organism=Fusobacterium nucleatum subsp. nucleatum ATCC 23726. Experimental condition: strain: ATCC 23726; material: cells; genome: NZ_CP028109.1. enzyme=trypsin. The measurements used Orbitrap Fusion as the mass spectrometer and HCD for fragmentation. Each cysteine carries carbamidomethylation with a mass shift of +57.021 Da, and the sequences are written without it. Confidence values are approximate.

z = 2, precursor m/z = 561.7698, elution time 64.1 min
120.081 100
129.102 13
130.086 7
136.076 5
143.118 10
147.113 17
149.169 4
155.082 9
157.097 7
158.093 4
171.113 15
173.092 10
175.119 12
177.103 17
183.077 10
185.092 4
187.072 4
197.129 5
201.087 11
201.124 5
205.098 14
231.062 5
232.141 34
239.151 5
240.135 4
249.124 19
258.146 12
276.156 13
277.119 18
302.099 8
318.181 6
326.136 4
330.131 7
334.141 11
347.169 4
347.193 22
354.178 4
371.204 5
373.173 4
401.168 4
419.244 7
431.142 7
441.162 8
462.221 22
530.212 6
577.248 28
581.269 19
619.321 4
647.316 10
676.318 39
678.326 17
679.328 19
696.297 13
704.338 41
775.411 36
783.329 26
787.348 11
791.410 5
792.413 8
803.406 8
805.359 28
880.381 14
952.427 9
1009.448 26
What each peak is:
* 147.113 = y1
* 276.156 = y2
* 347.193 = y3
* 462.221 = y4
* 577.248 = y5
* 676.318 = y6
* 805.359 = y7
* 952.427 = y8
* 1009.448 = y9
* 171.113 = b2
* 318.181 = b3
* 129.102 = y1-H2O
* 130.086 = y1-NH3
* 258.146 = y2-H2O
* 787.348 = y7-H2O
* 143.118 = a2
* 177.103 = GF-CO internal
* 187.072 = DA internal
* 205.098 = GF internal
* 231.062 = DD internal
* 249.124 = FE-CO internal
* 277.119 = FE internal
* 302.099 = DDA internal
* 334.141 = GFE internal
* 401.168 = VDDA internal
* 431.142 = DDAE internal
* 120.081 = imm F
Possible sequences:
- LGFEVDDAEK (very high)
Formula: C49H75N11O19 | Monoisotopic mass: 1121.5241 Da | Error: +0.9 ppm | Protein match: Alanine racemase (alr, Q8RGA2) | Position in protein: 128-137 | Species: Fusobacterium nucleatum | Residues the ladder does not order: none
Likely co-fragmented peptide: EAELGSDLMR, 2+, precursor 560.77. Ions: y1 175.119, b2 201.087, b3 330.131, y3 419.244, y6 678.326, y7 791.410